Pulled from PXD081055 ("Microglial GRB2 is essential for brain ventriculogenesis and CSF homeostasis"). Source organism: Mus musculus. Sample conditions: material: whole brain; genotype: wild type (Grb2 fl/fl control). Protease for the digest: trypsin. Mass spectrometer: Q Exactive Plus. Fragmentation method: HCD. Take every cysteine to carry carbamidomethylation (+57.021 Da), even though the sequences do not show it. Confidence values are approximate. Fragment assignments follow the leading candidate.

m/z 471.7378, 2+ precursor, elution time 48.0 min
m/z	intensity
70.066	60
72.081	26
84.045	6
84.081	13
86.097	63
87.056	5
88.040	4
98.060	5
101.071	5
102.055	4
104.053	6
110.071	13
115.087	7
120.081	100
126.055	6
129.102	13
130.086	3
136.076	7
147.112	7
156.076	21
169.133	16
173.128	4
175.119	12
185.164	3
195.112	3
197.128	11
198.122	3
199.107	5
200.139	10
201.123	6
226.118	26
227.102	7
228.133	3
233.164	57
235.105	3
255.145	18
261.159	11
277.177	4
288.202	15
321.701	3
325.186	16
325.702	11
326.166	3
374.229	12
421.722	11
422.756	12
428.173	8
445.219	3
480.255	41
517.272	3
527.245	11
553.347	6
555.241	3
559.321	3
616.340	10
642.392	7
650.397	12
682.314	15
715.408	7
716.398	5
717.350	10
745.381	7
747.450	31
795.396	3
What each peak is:
* 70.066 = imm P
* 72.081 = imm V
* 84.045 = imm Q-NH3
* 86.097 = imm L/I
* 88.040 = imm D
* 101.071 = imm Q
* 110.071 = imm H
* 120.081 = imm F
* 156.076 = y1
* 173.128 = internal LS-CO
* 198.122 = internal PQ-CO
* 200.139 = internal QV-CO
* 201.123 = internal LS
* 226.118 = internal PQ
* 228.133 = internal QV
* 233.164 = a2
* 255.145 = y2
* 261.159 = b2
* 325.186 = internal PQV
* 480.255 = y4
* 682.314 = y6
* 795.396 = y7
First choice: FLSDPQVH
Probability correct: 0.95
Runners-up: none
Mods: none
Calculated monoisotopic mass: 941.4607 Da
Precursor error: +0.4 ppm
Explained intensity: 61%
Cleavages seen: 5 of 7
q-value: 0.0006
Precursor neutral mass: 941.461 Da
Specificity: one end was not made by the enzyme
Residues whose order the peaks leave open: S3-D4, P5-Q6